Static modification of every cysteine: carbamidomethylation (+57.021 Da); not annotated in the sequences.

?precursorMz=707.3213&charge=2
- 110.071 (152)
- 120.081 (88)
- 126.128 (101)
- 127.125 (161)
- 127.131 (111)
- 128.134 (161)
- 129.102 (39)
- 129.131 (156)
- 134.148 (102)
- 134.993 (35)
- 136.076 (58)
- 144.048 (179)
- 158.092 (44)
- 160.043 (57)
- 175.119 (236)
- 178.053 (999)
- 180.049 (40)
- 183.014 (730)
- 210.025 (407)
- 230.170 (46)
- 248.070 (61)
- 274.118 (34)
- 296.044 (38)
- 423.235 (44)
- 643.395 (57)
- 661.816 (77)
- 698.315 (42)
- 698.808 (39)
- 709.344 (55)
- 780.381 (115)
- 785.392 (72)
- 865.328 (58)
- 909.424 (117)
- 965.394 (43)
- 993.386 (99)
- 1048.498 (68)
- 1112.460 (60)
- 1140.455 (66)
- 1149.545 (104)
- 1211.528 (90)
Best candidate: SCTREACQFVR
Estimated probability: 0.99
Mods: only the fixed ones
Elemental formula: C56H92N20O19S2
Calculated monoisotopic mass: 1412.6289 Da
Error: -0.6 ppm
Protein: Palmitoyl thioesterase CPT1C (Cpt1c, Q8BGD5)
Order taken from the database: S1-C2, T3-R4
Peak assignments: 120.08 = F immonium; 158.09 = y1-NH3; 175.12 = y1; 248.07 = b2; 698.32 = parent-H2O 2+; 698.81 = parent-NH3 2+; 709.34 = y5; 780.38 = y6; 865.33 = b7; 909.42 = y7; 965.39 = a8; 993.39 = b8; 1048.50 = y8-NH3; 1112.46 = a9; 1140.46 = b9; 1149.55 = y9-NH3

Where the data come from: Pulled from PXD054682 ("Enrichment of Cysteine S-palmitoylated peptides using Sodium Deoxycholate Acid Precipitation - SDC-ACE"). The study's record names Acyrthosiphon pisum and Mus musculus. Recorded for this sample: material: tissue membrane protein fraction (pooled TMT mix of six tissues); tmt channels: kidney, heart, brain, liver, brown adipose tissue, white adipose tissue (2 replicates each), tissue mixture; extract: SDC-ACE enriched de-palmitoylated peptides; method: TMTpro labelling, high pH RP fractionation, Orbitrap Exploris 480, HCD; fraction: high pH fraction 01. Proteins were digested with trypsin. Fragmentation by HCD.